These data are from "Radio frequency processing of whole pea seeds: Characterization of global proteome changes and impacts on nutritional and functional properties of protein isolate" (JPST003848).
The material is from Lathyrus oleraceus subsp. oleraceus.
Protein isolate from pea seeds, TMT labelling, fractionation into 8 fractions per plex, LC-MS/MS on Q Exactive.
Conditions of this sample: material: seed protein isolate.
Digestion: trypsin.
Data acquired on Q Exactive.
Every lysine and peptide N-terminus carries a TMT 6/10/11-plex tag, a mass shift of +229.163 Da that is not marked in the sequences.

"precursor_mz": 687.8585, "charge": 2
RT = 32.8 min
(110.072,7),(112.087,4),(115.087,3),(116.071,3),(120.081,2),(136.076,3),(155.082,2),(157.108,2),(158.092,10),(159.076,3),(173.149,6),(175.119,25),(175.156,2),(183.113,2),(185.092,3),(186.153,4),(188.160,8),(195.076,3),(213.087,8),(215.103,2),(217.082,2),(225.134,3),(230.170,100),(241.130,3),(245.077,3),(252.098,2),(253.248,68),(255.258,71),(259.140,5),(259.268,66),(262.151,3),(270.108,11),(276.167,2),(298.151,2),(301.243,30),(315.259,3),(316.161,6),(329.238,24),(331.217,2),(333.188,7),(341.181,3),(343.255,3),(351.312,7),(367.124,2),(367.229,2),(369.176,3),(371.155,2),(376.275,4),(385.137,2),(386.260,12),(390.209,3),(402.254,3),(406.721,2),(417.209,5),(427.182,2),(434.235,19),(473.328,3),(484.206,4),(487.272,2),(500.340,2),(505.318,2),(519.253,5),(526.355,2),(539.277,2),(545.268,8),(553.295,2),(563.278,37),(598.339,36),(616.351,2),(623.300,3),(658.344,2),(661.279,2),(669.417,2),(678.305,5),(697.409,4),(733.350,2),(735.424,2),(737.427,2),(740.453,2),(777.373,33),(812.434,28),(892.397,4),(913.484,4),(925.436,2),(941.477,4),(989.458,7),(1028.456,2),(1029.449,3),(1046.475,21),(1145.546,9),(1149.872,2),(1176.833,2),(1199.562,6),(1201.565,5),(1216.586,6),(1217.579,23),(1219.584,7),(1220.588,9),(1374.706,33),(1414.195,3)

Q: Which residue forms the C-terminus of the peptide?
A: It is arginine (R).

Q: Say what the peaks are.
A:
tag ion	230.170
y5	563.278
b4	598.339
p	1374.706
y7	777.373
a1	301.243
b6	812.434
y1	175.119
b1	329.238
y10	1046.475
y4	434.235
b2	386.260
internal GPD	270.108
y1-NH3	158.092
y5-H2O	545.268
y3	333.188
y9	989.458
y3-NH3	316.161
y4-NH3	417.209
y2-NH3	259.140
y6	678.305
R-NH3 immonium	112.087
b7	941.477
y8	892.397
a7	913.484
b5	697.409
y10-NH3	1029.449
internal GPDV	369.176
internal PDVD	427.182
a5	669.417
y6-NH3	661.279
y10-H2O	1028.456
y2	276.167
y1-H2O	157.108

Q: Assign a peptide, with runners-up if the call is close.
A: VGPDVDETGTR [0.99]

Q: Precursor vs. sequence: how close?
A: Computed m/z 687.8568, giving +2.5 ppm error.

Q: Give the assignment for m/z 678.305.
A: m/z 678.305 is labelled y6, which refers to the last 6 residues (DETGTR), charge 1+.

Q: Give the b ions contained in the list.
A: b1, b2, b4, b5, b6 and b7.